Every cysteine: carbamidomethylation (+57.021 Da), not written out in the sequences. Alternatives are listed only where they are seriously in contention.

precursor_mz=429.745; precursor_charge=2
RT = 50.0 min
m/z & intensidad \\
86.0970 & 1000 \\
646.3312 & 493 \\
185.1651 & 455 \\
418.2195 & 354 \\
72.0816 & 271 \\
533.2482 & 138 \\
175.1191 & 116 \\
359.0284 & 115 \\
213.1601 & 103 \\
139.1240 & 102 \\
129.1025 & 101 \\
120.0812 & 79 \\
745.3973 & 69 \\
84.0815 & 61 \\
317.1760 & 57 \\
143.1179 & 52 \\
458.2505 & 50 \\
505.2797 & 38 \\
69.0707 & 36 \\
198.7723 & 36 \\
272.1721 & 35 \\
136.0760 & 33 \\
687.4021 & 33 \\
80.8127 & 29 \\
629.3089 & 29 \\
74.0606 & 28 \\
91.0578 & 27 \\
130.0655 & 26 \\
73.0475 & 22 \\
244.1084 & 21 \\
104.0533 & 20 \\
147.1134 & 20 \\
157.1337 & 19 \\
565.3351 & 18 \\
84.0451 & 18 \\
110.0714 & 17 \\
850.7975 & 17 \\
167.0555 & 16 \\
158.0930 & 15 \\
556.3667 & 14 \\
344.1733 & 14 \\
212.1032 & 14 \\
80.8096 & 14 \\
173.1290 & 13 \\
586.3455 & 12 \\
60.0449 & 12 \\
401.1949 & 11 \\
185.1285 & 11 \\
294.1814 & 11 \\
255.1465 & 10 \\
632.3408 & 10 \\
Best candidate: LVLDGWR
ID confidence: secure
Molecular formula: C40H63N11O10 | Theoretical neutral mass: 857.4759 Da | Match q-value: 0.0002 | Source protein: Alpha-galactosidase (NAGAL, G4VLE3) | Protein positions: 41-47
Annotation: y1 +R = 175.12, y3 +GW = 418.22, y4 +D = 533.25, y5 +L = 646.33, y6 +V = 745.40, b2 +LV = 213.16, y1-NH3 = 158.09, y2-NH3 = 344.17, y3-NH3 = 401.19, y5-NH3 = 629.31, a2 = 185.17, GW internal = 244.11, Imm-V = 72.08, Imm-L/I = 86.10

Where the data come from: The analysed material came from Schistosoma mansoni. Experimental condition: material: esophageal fragment; time: adult, 45 days after mouse infection. The proteins underwent trypsin digestion.